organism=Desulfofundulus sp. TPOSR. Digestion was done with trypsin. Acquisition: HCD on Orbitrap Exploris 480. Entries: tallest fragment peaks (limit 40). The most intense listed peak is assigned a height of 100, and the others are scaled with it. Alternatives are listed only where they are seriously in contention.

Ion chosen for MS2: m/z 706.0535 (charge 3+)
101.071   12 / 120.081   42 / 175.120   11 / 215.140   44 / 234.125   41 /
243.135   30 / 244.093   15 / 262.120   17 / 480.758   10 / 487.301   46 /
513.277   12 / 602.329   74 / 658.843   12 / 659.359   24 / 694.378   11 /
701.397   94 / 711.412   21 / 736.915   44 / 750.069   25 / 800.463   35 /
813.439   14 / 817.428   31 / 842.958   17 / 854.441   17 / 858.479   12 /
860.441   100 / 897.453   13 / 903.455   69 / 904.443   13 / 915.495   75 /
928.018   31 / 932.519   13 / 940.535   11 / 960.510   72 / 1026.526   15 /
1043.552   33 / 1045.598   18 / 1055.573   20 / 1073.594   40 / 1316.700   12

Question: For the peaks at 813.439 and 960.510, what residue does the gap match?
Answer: For a gap of 147.071, the match is phenylalanine (F), with residue mass 147.068.

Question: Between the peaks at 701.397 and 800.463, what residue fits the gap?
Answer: Gap of 99.066 observed, consistent with residue mass 99.068 for valine (V).

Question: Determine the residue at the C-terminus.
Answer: Arginine, i.e. R.

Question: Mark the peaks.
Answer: y1 +R = 175.120, y4 +AQI = 487.301, y5 +D = 602.329, y6 +V = 701.397, y7 +V = 800.463, y8 +D = 915.495, y9 +Q = 1043.552, y15++ = 842.958, y17++ +GL = 928.018, b2 +NF = 262.120, b6 = 659.359, b8 +PG = 813.439, b9 +F = 960.510, b9++ = 480.758, b10 +L = 1073.594, b12++ +QD = 658.843, y9-NH3 = 1026.526, y9-H2O++ = 513.277, b10-H2O = 1055.573, a2 = 234.125, a9 = 932.519, a10 = 1045.598, int QD = 244.093, Imm-Q = 101.071, Imm-F = 120.081

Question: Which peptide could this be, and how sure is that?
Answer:
#1 NFGLRAPGFLQDVVDAQIR (0.99)

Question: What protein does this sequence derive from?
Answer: Fe-S oxidoreductase (SAMN02745219_02671, A0A1M6JQL7, Desulfofundulus thermosubterraneus), residues 106 to 124.